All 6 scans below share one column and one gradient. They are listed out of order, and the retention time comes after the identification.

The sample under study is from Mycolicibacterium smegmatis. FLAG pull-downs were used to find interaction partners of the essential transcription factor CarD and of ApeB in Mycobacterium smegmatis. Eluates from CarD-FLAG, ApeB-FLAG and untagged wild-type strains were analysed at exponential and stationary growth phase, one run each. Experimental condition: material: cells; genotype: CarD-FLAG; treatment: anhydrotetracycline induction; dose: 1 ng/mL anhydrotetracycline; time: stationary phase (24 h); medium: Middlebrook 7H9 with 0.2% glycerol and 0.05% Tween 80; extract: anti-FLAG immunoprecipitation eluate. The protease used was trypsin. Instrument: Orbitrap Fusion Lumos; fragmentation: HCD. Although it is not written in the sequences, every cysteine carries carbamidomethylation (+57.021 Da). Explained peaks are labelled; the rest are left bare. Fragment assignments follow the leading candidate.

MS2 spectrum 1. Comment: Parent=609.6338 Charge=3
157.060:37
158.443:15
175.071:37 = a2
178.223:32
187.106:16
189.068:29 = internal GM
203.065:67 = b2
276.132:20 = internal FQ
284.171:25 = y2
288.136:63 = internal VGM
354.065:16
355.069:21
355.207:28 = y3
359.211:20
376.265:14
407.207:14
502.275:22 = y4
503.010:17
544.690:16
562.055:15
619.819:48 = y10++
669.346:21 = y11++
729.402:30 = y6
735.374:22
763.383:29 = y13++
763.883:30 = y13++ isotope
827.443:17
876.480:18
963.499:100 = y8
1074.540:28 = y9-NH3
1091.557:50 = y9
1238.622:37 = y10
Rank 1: SDVGMVFQSFNLFAHK, very strong, 99%
tR = 63.7 min

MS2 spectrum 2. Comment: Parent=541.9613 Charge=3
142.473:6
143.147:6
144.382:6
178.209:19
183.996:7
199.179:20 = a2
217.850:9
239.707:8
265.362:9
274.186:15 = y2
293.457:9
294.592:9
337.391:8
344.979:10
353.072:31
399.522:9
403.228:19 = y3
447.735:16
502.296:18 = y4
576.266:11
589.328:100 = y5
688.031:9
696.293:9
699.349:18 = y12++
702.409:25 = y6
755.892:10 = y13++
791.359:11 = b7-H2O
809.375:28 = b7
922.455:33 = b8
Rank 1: LLTDHNDLISVEVR, very strong, 99%
tR = 40.4 min

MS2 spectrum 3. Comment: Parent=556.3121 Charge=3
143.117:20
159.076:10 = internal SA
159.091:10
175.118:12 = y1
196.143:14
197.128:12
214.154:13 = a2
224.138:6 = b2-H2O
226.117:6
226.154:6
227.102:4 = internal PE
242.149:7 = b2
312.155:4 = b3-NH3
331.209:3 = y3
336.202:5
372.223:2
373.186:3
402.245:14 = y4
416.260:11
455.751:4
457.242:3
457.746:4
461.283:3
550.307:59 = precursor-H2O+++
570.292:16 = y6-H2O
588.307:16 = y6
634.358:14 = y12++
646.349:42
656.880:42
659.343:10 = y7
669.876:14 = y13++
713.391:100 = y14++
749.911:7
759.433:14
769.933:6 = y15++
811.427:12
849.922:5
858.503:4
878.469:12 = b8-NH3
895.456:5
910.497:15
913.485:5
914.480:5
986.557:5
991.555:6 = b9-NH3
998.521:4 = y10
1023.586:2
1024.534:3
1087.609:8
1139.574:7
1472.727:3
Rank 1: QISALRPELAGEAGVR, very strong, 99%
Apparently also in the isolation window: GIADPKTQVITEGIAR/3 at m/z 556.98, with y4 416.260, y6 646.349, y7 759.433, b8 811.427, y8 858.503, b9 910.497, y9 986.557, b10 1023.586, y10 1087.609
tR = 31.6 min

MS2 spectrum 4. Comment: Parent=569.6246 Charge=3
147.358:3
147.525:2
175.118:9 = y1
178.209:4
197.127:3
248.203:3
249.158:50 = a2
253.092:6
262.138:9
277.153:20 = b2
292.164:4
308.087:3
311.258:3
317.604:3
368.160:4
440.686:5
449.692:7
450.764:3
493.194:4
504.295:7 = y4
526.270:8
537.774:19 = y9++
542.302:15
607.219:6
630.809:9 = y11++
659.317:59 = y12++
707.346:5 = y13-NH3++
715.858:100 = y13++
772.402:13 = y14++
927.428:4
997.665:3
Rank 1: YLLGADQNGRDVMVR, very strong, 99%
tR = 32.2 min

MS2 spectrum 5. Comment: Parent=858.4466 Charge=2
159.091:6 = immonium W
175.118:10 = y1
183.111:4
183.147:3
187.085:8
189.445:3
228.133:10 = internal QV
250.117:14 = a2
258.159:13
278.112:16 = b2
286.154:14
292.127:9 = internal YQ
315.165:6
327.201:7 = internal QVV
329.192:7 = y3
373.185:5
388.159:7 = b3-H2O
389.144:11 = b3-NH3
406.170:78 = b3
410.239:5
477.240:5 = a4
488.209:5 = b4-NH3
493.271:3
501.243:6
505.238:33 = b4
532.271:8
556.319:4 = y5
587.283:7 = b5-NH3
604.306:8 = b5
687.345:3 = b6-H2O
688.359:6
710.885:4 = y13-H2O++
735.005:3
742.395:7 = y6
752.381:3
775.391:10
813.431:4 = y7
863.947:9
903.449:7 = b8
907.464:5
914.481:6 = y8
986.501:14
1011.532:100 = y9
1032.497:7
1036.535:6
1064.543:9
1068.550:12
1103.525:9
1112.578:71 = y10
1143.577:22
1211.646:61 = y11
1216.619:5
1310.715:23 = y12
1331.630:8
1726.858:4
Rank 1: NYQVVTPTAWNIGPR, very strong, 99%
Apparently also in the isolation window: VWSAGVSASPLGKDLAEQSGVELDR/3 at m/z 857.77, with b2 286.154, b3 373.185, b5 501.243, y4 532.271, y6 688.359, y7 775.391, y9 1032.497, y10 1103.525, y12 1331.630
tR = 48.9 min

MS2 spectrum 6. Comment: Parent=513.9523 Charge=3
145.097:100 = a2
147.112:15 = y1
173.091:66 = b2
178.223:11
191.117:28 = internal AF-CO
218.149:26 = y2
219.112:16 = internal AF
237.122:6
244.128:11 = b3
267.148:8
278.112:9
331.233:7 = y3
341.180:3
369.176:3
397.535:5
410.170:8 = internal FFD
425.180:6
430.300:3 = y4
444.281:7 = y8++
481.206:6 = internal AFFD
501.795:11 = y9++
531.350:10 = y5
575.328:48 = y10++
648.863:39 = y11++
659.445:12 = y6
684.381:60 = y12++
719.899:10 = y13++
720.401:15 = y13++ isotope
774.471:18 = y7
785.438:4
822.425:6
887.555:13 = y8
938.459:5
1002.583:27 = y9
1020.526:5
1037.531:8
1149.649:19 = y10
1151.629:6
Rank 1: TAAFFDLDKTVIAK, very strong, 99%
tR = 46.6 min